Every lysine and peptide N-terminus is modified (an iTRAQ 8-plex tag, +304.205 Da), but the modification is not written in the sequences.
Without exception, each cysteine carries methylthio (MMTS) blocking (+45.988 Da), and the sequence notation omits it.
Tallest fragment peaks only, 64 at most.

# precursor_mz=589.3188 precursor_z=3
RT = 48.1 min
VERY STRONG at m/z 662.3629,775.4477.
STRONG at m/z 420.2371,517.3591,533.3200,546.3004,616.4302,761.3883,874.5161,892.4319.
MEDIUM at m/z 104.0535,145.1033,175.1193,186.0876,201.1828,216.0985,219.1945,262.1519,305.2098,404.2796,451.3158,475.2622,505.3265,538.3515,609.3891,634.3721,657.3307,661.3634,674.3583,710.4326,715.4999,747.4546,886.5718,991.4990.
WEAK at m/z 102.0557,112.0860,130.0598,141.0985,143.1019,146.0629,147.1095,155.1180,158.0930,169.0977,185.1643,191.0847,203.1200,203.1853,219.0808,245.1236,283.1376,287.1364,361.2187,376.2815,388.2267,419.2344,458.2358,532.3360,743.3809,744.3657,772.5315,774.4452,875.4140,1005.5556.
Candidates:
* DIELVMSQANVSR	very strong, 99%
Elemental formula: C67[13C]7H128N21[15N]O25S
Monoisotopic mass: 1764.9347 Da
Error: -0.1 ppm
Matched intensity: 71%
Backbone bonds with an ion: 12 of 12
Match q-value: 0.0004
From protein: Nascent polypeptide-associated complex subunit alpha (NACA, Q13765)
Neutral mass: 1764.935 Da
Residues whose order the peaks leave open: none
Identified fragments: E immonium 102.0557; M immonium 104.0535; R-NH3 immonium 112.0860; y1-NH3 158.0930; y1 175.1193; internal AN 186.0876; internal MS-CO 191.0847; internal SQ 216.0985; internal MS 219.0808; y2-NH3 245.1236; y2 262.1519; internal SQA 287.1364; cleaved tag 305.2098; y3 361.2187; b1 420.2371; y4-NH3 458.2358; y4 475.2622; a2 505.3265; b2 533.3200; y5 546.3004; a3 634.3721; y6-NH3 657.3307; b3 662.3629; y6 674.3583; y7-H2O 743.3809; y7-NH3 744.3657; a4 747.4546; y7 761.3883; b4 775.4477; b5 874.5161; y8-NH3 875.4140; y8 892.4319; y9 991.4990; b6 1005.5556

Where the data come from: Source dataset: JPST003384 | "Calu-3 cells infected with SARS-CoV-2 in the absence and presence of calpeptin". The sample originates from Homo sapiens. The sample: strain: Calu-3; material: cells. Digestion protease: trypsin. Analysis was carried out on TripleTOF 5600.